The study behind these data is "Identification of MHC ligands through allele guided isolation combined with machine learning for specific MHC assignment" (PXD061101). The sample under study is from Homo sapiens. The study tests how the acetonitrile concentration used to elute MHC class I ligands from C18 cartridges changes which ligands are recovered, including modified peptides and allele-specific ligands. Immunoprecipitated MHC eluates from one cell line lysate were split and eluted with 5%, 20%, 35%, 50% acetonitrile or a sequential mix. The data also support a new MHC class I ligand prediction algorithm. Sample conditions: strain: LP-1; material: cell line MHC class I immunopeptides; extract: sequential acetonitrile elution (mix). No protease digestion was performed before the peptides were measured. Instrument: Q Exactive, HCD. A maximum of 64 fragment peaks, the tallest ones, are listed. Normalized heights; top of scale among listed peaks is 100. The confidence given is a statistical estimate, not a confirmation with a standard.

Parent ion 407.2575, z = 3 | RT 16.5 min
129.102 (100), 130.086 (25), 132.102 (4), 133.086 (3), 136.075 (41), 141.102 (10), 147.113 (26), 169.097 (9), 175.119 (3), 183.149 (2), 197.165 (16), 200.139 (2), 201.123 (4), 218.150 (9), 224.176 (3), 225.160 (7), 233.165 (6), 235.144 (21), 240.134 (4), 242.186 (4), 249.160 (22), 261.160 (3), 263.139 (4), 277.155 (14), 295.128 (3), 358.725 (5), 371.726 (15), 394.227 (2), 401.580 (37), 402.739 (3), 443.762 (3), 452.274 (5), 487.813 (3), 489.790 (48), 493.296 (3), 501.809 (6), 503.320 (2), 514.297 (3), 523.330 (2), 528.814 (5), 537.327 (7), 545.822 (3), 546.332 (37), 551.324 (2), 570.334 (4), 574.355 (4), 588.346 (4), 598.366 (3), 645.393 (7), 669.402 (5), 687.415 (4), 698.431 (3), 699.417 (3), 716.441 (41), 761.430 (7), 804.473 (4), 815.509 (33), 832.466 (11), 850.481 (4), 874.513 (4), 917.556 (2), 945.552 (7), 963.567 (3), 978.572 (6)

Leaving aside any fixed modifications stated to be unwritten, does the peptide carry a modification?
No, none to report.

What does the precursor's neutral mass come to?
Neutral mass: 1218.751 Da; formula: (m/z − 1.00728) × 3.

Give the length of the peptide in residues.
Length: 11 residues.

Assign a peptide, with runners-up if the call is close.
  KLYVGSRVVAK [probable]

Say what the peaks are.
* 129.10 = y1-18
* 130.09 = y1-17
* 136.08 = immonium Y
* 147.11 = y1
* 200.14 = y2-18
* 201.12 = y2-17
* 218.15 = y2
* 224.18 = b2-18
* 225.16 = b2-17
* 235.14 = int YV-28
* 242.19 = b2
* 249.16 = int LY-28
* 263.14 = int YV
* 277.16 = int LY
* 358.73 = y7^2
* 394.23 = b7-17^2
* 401.58 = precursor-17^3
* 402.74 = b7^2
* 443.76 = b8-17^2
* 452.27 = b8^2
* 489.79 = y9^2
* 493.30 = b9-17^2
* 501.81 = b9^2
* 528.81 = b10-17^2
* 537.33 = b10^2
* 546.33 = y10^2
* 698.43 = y7-18
* 699.42 = y7-17
* 716.44 = y7
* 804.47 = b7
* 815.51 = y8
* 978.57 = y9